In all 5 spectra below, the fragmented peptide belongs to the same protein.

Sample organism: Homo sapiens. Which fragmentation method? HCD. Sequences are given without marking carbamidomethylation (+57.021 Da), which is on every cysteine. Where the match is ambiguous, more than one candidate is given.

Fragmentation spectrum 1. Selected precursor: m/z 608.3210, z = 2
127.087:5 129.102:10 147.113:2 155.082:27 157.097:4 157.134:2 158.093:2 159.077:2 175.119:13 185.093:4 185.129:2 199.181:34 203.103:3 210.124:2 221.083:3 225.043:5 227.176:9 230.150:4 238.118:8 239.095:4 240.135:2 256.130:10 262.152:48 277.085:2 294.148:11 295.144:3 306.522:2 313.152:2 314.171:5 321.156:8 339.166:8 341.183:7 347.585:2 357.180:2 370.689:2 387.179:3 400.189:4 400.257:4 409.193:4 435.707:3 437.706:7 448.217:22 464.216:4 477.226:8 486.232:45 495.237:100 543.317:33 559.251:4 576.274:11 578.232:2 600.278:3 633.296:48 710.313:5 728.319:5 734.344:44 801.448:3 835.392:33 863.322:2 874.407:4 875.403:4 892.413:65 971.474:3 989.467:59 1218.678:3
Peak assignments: 175.119: y1+, 262.152: y2+, 448.217: y4+, 576.274: y5+, 633.296: y6+, 734.344: y7+, 835.392: y8+, 892.413: y9+, 989.467: y10+, 495.237: y10++, 227.176: b2+, 158.093: y1-NH3+, 559.251: y5-NH3+, 409.193: y8-H2O++, 874.407: y9-H2O+, 437.706: y9-H2O++, 486.232: y10-H2O++, 199.181: a2+, 127.087: int PG-CO, 155.082: int PG, 159.077: int GT, 185.093: int TT-H2O, 203.103: int TT, 238.118: int PGT-H2O, 256.130: int PGT, 357.180: int PGTT, 875.403: y9-H2O+ iso1
Best hit: ILPGTTGQGESR
Confidence: 0.99

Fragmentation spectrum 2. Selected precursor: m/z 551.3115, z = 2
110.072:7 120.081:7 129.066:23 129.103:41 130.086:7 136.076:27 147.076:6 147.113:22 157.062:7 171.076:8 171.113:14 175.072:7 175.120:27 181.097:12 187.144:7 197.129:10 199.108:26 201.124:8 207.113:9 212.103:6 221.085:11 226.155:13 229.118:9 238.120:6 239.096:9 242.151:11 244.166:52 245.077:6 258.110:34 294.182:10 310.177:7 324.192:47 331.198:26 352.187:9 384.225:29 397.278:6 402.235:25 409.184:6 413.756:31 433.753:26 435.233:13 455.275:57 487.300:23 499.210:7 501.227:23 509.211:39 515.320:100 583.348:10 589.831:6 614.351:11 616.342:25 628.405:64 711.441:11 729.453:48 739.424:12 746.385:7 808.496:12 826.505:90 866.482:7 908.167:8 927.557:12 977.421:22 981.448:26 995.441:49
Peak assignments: 147.113: y1+, 244.166: y2+, 331.198: y3+, 402.235: y4+, 515.320: y5+, 628.405: y6+, 729.453: y7+, 826.505: y8+, 413.756: y8++, 927.557: y9+, 175.072: b2+, 129.103: y1-H2O+, 130.086: y1-NH3+, 226.155: y2-H2O+, 384.225: y4-H2O+, 711.441: y7-H2O+, 808.496: y8-H2O+, 455.275: y9-H2O++, 157.062: b2-H2O+, 258.110: b3-H2O+, 147.076: a2+, 171.113: int TP-CO, 181.097: int TP-H2O, 199.108: int TP, 583.348: int PTIIAS
Best hit: SSTPTIIASPK
Confidence: 0.99

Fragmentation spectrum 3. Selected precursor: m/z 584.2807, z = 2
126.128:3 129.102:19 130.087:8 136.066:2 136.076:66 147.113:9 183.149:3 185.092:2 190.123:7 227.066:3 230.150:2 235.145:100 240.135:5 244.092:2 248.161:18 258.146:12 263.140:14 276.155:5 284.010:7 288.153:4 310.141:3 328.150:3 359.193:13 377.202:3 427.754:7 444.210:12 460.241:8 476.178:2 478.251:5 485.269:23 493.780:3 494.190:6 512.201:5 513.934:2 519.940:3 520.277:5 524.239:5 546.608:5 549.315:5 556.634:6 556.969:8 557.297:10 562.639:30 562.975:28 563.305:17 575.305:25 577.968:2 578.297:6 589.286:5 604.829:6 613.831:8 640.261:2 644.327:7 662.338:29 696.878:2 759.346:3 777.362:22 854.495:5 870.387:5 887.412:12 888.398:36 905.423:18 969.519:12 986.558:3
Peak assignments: 147.113: y1+, 248.161: y2+, 377.202: y3+, 478.251: y4+, 575.305: y5+, 288.153: y5++, 662.338: y6+, 777.362: y7+, 905.423: y8+, 263.140: b2+, 129.102: y1-H2O+, 130.087: y1-NH3+, 230.150: y2-H2O+, 359.193: y3-H2O+, 460.241: y4-H2O+, 557.297: y5-H2O+, 644.327: y6-H2O+, 759.346: y7-H2O+, 887.412: y8-H2O+, 888.398: y8-NH3+, 444.210: y8-H2O++, 235.145: a2+, 185.092: int SP, 244.092: int QD, 310.141: int PTE-H2O, 328.150: int PTE, 136.076: imm(Y)
Best hit: YVQDSPTETK
Confidence: 0.99

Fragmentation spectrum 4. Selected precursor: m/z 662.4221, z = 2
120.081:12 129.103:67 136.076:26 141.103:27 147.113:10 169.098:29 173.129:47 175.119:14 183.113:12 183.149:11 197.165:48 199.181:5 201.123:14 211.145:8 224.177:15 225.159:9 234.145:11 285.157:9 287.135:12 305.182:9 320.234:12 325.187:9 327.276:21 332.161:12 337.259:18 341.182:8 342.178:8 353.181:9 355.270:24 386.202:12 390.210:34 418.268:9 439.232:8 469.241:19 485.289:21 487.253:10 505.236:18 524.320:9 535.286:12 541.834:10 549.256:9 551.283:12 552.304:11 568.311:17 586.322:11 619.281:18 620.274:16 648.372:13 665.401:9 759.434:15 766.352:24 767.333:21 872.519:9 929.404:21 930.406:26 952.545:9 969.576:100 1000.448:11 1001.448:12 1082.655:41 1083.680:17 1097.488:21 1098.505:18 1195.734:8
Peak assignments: 147.113: y1+, 234.145: y2+, 305.182: y3+, 418.268: y4+, 759.434: y7+, 872.519: y8+, 969.576: y9+, 485.289: y9++, 1082.655: y10+, 541.834: y10++, 1195.734: y11+, 355.270: b3+, 129.103: y1-H2O+, 952.545: y9-NH3+, 224.177: b2-H2O+, 225.159: b2-NH3+, 337.259: b3-H2O+, 327.276: a3+, 325.187: int PLN, 342.178: int LNN, 439.232: int PLNN, 665.401: int PLNNLL
Best hit: KILPLNNLLASK
Confidence: 0.99

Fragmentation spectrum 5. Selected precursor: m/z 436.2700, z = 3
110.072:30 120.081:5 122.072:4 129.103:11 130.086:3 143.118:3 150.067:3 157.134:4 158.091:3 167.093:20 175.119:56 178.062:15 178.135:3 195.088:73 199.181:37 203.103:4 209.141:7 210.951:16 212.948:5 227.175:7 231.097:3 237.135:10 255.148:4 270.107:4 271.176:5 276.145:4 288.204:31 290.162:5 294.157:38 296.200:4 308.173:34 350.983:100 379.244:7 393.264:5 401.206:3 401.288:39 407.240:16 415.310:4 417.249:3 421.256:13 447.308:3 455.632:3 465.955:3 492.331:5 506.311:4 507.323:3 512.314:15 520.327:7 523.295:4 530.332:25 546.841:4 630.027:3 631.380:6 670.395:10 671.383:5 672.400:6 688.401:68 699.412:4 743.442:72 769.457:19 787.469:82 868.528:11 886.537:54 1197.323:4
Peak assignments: 175.119: y1+, 288.204: y2+, 401.288: y3+, 530.332: y4+, 631.380: y5+, 688.401: y6+, 787.469: y7+, 886.537: y8+, 227.175: b2+, 421.256: b4+, 520.327: b5+, 158.091: y1-NH3+, 271.176: y2-NH3+, 670.395: y6-H2O+, 769.457: y7-H2O+, 868.528: y8-H2O+, 199.181: a2+, 393.264: a4+, 492.331: a5+, 167.093: int GH-CO, 195.088: int GH, 203.103: int TE-CO, 209.141: int HV-CO, 231.097: int TE, 237.135: int HV, 294.157: int GHV, 308.173: int LGH, 401.206: int GTEI, 407.240: int LGHV, 110.072: imm(H)
Best hit: LLGHVVGTEIIR
Confidence: 0.90

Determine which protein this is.
Gamma-aminobutyric acid receptor subunit alpha-3 (GABRA3, P34903).

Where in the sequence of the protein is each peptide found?
ILPGTTGQGESR (22-33), KILPLNNLLASK (134-145), LLGHVVGTEIIR (245-256), SSTPTIIASPK (425-435), YVQDSPTETK (438-447).

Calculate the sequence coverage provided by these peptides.
Of the 492 residues in the protein, the peptides cover 57, or 12%.